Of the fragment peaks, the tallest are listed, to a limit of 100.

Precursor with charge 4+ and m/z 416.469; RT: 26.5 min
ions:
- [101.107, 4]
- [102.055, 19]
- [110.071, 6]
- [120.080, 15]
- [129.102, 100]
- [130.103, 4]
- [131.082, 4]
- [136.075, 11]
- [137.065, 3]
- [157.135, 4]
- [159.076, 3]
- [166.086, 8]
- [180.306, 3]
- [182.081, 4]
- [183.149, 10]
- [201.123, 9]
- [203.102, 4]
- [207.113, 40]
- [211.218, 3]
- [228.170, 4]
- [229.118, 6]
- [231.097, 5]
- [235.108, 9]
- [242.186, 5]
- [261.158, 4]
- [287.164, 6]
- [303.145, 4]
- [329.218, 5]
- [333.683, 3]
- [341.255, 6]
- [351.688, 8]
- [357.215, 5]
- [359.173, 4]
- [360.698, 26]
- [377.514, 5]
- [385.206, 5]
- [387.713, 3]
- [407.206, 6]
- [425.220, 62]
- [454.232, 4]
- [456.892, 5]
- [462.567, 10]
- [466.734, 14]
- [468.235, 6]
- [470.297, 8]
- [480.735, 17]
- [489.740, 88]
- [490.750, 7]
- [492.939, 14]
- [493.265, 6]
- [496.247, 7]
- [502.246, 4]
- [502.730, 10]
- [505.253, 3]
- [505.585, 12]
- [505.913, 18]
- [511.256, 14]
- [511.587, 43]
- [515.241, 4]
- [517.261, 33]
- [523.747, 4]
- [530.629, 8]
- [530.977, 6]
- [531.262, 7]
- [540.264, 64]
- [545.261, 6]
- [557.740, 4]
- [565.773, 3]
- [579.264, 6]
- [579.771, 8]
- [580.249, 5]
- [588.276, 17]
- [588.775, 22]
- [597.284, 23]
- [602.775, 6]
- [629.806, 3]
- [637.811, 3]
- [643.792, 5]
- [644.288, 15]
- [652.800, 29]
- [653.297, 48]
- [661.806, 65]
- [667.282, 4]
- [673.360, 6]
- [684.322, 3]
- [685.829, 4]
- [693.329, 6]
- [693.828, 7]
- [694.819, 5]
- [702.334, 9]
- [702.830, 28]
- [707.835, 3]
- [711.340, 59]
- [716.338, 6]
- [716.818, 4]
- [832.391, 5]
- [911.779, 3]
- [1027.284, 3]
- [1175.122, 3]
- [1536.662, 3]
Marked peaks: 166.086 y1 +F, 360.698 y5^2, 425.220 y6^2 +E, 489.740 y7^2 +E, 540.264 y8^2 +T, 597.284 y9^2 +N, 661.806 y10^2 +E, 711.340 y11^2 +V, 517.261 y12^3 +K, 242.186 b2 +IK, 341.255 b3 +V, 470.297 b4 +E, 480.735 y7-H2O^2, 531.262 y8-H2O^2, 588.276 y9-H2O^2, 588.775 y9-NH3^2, 652.800 y10-H2O^2, 653.297 y10-NH3^2, 702.334 y11-H2O^2, 702.830 y11-NH3^2, 201.123 internal VE-CO, 203.102 internal TE-CO, 228.170 internal KV, 229.118 internal VE, 231.097 internal TE, 357.215 internal KVE, 101.107 imm(K), 102.055 imm(E), 120.080 imm(F)
Potential peptides:
1. IKVENTEENRRQF | near certain
Modified residues: none; Theoretical neutral mass: 1661.8485 Da; Bonds covered: 9 of 12; Organism: Homo sapiens; Order taken from the database: N9-Q12

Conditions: Sample organism: Homo sapiens. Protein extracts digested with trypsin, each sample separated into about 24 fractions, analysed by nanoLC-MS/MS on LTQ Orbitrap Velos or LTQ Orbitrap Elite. Spectra were acquired by HCD fragmentation.